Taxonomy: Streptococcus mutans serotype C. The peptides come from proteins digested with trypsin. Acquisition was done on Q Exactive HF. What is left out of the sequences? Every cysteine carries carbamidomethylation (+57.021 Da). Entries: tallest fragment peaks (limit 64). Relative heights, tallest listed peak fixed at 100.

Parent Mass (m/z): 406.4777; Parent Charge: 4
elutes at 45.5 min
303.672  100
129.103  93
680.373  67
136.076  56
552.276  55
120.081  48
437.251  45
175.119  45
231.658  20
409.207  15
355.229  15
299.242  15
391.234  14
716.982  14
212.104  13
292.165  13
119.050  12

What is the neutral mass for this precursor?
Mass (neutral) 1621.882 Da, computed as (m/z − 1.00728) × 4.

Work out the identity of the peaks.
m/z 175.119: y1 +R
m/z 437.251: y3 +YV
m/z 552.276: y4 +D
m/z 680.373: y5 +K
m/z 292.165: b2 +YK
m/z 391.234: b3 +V
m/z 212.104: internal PN
m/z 136.076: immonium Y

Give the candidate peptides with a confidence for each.
YKVVPNEIKDYVR
Probability: 0.99

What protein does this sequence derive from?
Oxaloacetate decarboxylase subunit alpha (IGS65_003125, A0AAX1K426), residues 361 to 373.

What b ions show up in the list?
b2 and b3.